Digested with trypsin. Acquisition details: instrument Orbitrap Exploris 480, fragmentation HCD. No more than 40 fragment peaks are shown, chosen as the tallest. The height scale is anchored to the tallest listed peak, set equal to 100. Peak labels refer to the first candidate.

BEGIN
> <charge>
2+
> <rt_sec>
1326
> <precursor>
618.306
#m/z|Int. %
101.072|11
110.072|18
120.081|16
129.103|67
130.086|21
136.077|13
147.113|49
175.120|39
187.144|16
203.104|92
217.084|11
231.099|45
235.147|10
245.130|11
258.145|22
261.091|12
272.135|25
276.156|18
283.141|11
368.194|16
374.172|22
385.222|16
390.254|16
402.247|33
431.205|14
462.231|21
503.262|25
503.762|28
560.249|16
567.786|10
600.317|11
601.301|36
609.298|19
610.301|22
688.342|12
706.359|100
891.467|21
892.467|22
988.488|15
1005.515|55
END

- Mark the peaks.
  * 147.113 = y1 +K
* 276.156 = y2 +E
* 462.231 = y3 +W
* 609.298 = y4 +F
* 706.359 = y5 +P
* 891.467 = y7 +GK
* 1005.515 = y8 +N
* 503.262 = y8++
* 567.786 = y9++ +E
* 231.099 = b2 +TE
* 129.103 = y1-H2O
* 130.086 = y1-NH3
* 258.145 = y2-H2O
* 688.342 = y5-H2O
* 988.488 = y8-NH3
* 203.104 = a2
* 245.130 = int PF
* 560.249 = int PFWE
* 120.081 = F immonium
* 503.762 = y8++ isotope
* 892.467 = y7 isotope

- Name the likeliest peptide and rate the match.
  TENGKPFWEK
Estimated probability: 90%

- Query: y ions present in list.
  y1, y2, y3, y4, y5, y7, y8 and y9.